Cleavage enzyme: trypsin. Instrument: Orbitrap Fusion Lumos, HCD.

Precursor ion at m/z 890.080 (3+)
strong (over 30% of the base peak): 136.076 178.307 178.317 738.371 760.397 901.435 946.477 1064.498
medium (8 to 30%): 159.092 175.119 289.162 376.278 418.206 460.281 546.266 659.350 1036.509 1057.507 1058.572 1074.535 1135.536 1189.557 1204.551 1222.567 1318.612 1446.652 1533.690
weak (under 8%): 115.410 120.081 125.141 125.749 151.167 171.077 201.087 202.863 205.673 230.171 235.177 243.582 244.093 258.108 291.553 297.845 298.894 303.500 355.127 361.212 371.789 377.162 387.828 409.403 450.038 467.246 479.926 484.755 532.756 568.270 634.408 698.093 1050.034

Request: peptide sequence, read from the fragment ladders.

Precursor record: m/z 890.080 | charge 3+ | neutral mass 2667.218 Da.

y ions in order from the C-terminus, measured from water plus a proton (19.018):
y1 175.119: +156.101 = R
y2 289.162: +114.043 = N
y3 418.206: +129.044 = E
y4 546.266: +128.060 = Q
y5 659.350: +113.084 = L/I
y6 760.397: +101.047 = T
y7 946.477: +186.080 = W
y8 1074.535: +128.058 = Q
y9 1189.557: +115.022 = D
y10 1318.612: +129.055 = E
y? 1446.652: +128.040 = maybe Q, or A + G; order not shown
y? 1533.690: +87.038 = S
The last y ion falls 1134.54 short of MH+, which corresponds to a gap, left open

b ions in order from the N-terminus, measured from a proton (1.007):
b1 361.212: +360.205 = M with the terminal +229.16
b2 460.281: +99.069 = V
b4 738.371: +278.090 = maybe D + Y, or F + M, or M + M(+15.99); order not shown
b5 901.435: +163.064 = Y
b6 1064.498: +163.063 = Y
b7 1135.536: +71.038 = A
b8 1222.567: +87.031 = S

Together the steps give [TMT6plex]-MV[gap 278.090]YYAS[gap 128.040]EDQWTLQENR, with each open stretch written as its mass. I and L are not distinguished.

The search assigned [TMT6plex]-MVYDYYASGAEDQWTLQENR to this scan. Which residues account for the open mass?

The gap of 278.090 is YD, calculated 278.090.
The gap of 128.040 is GA, calculated 128.059.
The whole peptide comes to 2667.211 Da, against 2667.218 measured.

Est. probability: 99%
Assigned peaks:
b(5)	901.435
imm. Y	136.076
b(4)	738.371
y(6)	760.397
y(7)	946.477
b(6)	1064.498
b(7)	1135.536
y(5)	659.350
y(2)	289.162
y(3)	418.206
y(8)	1074.535
y(4)	546.266
b(2)	460.281
y(9)	1189.557
y(1)	175.119
y(13)	1533.690
imm. W	159.092
b(8)	1222.567
a(6)	1036.509
y(8)-NH3	1057.507
y(12)	1446.652
y(10)	1318.612
b(8)-H2O	1204.551
whole tag	230.171
int. AE	201.087
int. DQ	244.093
int. QE	258.108
b(1)	361.212